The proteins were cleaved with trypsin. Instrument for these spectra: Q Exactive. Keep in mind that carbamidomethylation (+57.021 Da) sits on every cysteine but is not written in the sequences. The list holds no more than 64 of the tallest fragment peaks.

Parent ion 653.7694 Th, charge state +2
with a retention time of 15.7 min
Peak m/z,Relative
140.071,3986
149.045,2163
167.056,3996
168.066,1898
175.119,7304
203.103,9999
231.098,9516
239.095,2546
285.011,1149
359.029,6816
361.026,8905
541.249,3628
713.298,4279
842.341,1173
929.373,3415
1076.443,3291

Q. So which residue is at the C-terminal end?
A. Arginine, i.e. R.

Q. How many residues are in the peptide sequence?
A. 11 amino acid residues.

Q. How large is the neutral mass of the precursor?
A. Neutral mass: 1305.524 Da; formula: (m/z − 1.00728) × 2.

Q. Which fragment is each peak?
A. {"175.119": "y1 +R", "541.249": "y4 +NHD", "713.298": "y6 +GD", "842.341": "y7 +E", "929.373": "y8 +S", "1076.443": "y9 +F", "231.098": "b2 +TE", "203.103": "a2"}

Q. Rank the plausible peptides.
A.
1. TEFSEGDNHDR, firm

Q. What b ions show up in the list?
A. b2.

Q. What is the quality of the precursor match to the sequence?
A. The theoretical value, m/z 653.7684, yields a relative error of +1.6 ppm.

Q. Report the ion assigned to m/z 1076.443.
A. The identity of the m/z 1076.443 peak is y9: the last 9 residues (FSEGDNHDR), charge 1+.

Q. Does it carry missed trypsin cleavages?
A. The peptide contains none.